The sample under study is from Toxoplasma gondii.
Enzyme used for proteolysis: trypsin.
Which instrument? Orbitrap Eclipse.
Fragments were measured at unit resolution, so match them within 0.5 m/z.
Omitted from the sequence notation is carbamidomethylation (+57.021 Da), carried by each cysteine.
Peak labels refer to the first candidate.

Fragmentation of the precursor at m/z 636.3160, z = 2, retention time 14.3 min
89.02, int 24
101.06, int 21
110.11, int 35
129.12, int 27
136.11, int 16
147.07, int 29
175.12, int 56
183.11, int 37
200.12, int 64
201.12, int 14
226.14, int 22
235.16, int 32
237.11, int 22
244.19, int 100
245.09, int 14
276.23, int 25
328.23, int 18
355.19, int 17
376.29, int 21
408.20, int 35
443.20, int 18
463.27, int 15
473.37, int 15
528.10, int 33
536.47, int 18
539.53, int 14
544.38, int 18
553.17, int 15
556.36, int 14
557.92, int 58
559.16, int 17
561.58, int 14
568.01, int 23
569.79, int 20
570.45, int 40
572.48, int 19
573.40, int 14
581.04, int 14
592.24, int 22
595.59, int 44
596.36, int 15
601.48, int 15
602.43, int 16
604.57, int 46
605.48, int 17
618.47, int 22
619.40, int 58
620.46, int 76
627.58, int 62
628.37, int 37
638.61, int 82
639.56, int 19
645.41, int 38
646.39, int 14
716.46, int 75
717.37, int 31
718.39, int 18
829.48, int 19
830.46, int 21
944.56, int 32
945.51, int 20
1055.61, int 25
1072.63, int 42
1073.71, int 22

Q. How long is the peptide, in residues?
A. Residues: 12.

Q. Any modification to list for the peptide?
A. No, nothing to report.

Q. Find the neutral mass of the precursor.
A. 1270.617 Da, which is the difference m/z − 1.00728 multiplied by 2.

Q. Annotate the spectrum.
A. y1 +K 147.07, y2 +P 244.19, y6 645.41, y7 +A 716.46, y8 +I 829.48, y9 +D 944.56, y10 +Q 1072.63, b2 +AQ 200.12, b3 +Q 328.23, b4 +D 443.20, b5 +I 556.36, y1-H2O 129.12, y2-H2O 226.14, y3-H2O 355.19, y10-NH3 1055.61, b2-NH3 183.11, p-H2O 2+ 627.58, y6 M+1 646.39, y7 M+1 717.37, y9 M+1 945.51, y10 M+1 1073.71

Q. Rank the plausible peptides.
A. AQQDIASGQEPK
Probability: 99%